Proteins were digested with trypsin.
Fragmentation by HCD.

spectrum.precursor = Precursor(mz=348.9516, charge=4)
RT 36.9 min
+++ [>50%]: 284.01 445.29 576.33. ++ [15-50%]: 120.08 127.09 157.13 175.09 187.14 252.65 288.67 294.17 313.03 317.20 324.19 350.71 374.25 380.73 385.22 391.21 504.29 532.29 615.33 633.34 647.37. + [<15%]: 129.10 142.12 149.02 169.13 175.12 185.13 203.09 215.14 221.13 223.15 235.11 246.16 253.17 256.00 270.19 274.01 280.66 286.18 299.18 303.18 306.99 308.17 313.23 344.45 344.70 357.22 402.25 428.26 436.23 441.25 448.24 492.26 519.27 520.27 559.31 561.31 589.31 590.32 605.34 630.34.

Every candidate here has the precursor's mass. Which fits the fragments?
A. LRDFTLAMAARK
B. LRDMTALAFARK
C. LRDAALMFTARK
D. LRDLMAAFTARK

Final answer: A, LRDFTLAMAARK. The b and y ions that match come to 12 for A, 3 for B, 3 for C and 4 for D.

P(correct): 99%
Annotated peaks: immonium F = 120.08, b2-NH3++ = 127.09, y1-H2O+ = 129.10, LA-CO internal = 157.13, AM-CO internal = 175.09, LA internal = 185.13, TL-CO internal = 187.14, AM internal = 203.09, TL internal = 215.14, y4++ = 223.15, b2+ = 270.19, y5++ = 288.67, AAR internal = 299.18, b5-H2O++ = 308.17, y6++ = 324.19, parent-H2O++++ = 344.45, parent-H2O++++ 13C = 344.70, a3+ = 357.22, y3+ = 374.25, y7++ = 380.73, b3+ = 385.22, y4-NH3+ = 428.26, y4+ = 445.29, a4+ = 504.29, b4+ = 532.29, y5-NH3+ = 559.31, y5+ = 576.33, a5+ = 605.34, b5-H2O+ = 615.33, y6-NH3+ = 630.34, b5+ = 633.34, y6+ = 647.37